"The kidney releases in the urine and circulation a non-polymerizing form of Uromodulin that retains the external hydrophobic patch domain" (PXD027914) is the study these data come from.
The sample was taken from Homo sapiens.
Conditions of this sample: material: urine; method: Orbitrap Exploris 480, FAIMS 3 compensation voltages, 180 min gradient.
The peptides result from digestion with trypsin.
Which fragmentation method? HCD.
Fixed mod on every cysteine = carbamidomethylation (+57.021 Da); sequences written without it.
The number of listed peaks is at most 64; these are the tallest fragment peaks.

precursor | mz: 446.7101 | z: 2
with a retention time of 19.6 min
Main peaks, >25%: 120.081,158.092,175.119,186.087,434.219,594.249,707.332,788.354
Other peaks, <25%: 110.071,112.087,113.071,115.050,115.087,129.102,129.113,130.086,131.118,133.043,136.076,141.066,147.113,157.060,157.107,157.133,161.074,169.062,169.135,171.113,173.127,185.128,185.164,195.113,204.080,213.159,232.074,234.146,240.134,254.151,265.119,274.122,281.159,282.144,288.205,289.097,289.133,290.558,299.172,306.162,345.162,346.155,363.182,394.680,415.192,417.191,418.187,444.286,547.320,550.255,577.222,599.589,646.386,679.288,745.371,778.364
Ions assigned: 175.119 y1, 306.162 y2, 363.182 y3, 434.219 y4, 594.249 y5, 707.332 y6, 778.364 y7, 186.087 b2, 299.172 b3, 157.107 y1-H2O, 289.133 y2-NH3, 346.155 y3-NH3, 417.191 y4-NH3, 577.222 y5-NH3, 169.062 b2-NH3, 281.159 b3-H2O, 282.144 b3-NH3, 158.092 a2, 157.133 int. AL-CO, 185.128 int. AL, 204.080 int. CA-CO, 232.074 int. CA, 274.122 int. LC, 289.097 int. CAG, 345.162 int. ALC, 112.087 imm. R-NH3, 129.113 imm. R, 133.043 imm. C(cam)
Best hit: NALCAGMR
Certainty: 99%
PTMs: only the fixed ones; Molecular formula: C34H61N13O11S2; Matched intensity: 66%; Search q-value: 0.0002; Source protein: Intelectin-1 (ITLN1, Q8WWA0); Location: 248-255; Neutral mass: 891.406 Da; Cleavage: one end was not made by the enzyme; Residues the ladder does not order: none